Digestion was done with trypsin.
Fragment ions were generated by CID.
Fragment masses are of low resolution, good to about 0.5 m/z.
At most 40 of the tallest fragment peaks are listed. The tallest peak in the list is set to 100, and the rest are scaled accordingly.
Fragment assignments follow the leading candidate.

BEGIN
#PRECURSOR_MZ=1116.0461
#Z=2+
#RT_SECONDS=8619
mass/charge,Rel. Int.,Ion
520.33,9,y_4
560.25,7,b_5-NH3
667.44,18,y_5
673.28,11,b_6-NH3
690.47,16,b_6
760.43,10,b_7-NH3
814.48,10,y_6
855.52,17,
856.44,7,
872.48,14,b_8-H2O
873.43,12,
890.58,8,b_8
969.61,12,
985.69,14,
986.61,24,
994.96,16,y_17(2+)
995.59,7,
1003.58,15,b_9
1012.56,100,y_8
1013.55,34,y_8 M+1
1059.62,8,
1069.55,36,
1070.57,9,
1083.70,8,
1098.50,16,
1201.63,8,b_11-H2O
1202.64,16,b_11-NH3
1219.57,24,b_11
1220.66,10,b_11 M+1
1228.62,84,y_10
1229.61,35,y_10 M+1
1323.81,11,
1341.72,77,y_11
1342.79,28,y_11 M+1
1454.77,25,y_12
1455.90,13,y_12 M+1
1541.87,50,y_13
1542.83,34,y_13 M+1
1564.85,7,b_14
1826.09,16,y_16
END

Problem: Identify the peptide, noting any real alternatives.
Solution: {"NQYGNLSLLDTPTFFFGMR[Label:13C(6)15N(4)]": 0.99}

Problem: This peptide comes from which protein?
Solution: Pyruvate carboxylase (pycA, A0A0H3JRU9), residues 993 to 1011.

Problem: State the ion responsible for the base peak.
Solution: m/z 1012.56 = y_8; the last 8 residues (PTFFFGMR), charge 1+.

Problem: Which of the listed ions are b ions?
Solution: b6, b8, b9, b11 and b14.

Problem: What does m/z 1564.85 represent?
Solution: It is b_14 at m/z 1564.85: the first 14 residues (NQYGNLSLLDTPTF), charge 1+.